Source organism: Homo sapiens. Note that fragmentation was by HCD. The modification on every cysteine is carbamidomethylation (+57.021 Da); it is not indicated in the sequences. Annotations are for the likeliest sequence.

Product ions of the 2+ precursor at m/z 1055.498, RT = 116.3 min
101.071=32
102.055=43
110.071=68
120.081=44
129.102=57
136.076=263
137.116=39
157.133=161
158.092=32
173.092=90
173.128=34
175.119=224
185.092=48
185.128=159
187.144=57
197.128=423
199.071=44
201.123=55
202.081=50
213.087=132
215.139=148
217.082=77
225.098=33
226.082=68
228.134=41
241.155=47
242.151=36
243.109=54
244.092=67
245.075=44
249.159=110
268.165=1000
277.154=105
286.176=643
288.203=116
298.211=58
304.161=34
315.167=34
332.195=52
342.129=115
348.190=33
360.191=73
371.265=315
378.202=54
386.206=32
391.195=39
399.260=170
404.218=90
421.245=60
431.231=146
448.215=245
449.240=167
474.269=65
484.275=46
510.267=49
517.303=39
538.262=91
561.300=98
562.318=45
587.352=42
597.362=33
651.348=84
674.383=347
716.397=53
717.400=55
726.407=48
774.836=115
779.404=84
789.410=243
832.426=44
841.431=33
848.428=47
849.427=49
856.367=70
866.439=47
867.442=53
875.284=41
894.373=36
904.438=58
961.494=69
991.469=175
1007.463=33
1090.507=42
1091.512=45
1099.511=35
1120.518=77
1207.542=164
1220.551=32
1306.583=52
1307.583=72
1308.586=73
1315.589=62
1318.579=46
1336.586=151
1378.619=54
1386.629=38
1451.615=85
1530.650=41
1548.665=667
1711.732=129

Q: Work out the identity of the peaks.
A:
* 175.119 = y1
* 304.161 = y2
* 391.195 = y3
* 448.215 = y4
* 561.300 = y5
* 674.383 = y6
* 789.410 = y7
* 904.438 = y8
* 991.469 = y9
* 1120.518 = y10
* 1207.542 = y11
* 1336.586 = y12
* 1451.615 = y13
* 1548.665 = y14
* 774.836 = y14^2+
* 1711.732 = y15
* 856.367 = y15^2+
* 215.139 = b2
* 286.176 = b3
* 399.260 = b4
* 562.318 = b5
* 158.092 = y1-NH3
* 1318.579 = y12-H2O
* 1530.650 = y14-H2O
* 197.128 = b2-H2O
* 268.165 = b3-H2O
* 187.144 = a2
* 371.265 = a4
* 157.133 = int(AI-CO)
* 173.092 = int(TA)
* 185.092 = int(PD-CO)
* 185.128 = int(AI)
* 199.071 = int(ES-H2O)
* 213.087 = int(PD)
* 217.082 = int(ES)
* 245.075 = int(DE)
* 249.159 = int(IY-CO)
* 277.154 = int(IY)
* 342.129 = int(PDE)
* 348.190 = int(AIY)
* 449.240 = int(TAIY)
* 102.055 = E immonium
* 136.076 = Y immonium

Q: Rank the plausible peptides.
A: ITAIYPDESESDDLIGSER
Confidence: 99%
Alternatives: none in contention

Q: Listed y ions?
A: y1, y2, y3, y4, y5, y6, y7, y8, y9, y10, y11, y12, y13, y14 and y15.

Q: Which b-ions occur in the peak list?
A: b2, b3, b4 and b5.

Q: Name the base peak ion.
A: The peak at m/z 268.165 is b3-H2O: the first 3 residues (ITA), charge 1+ after loss of water.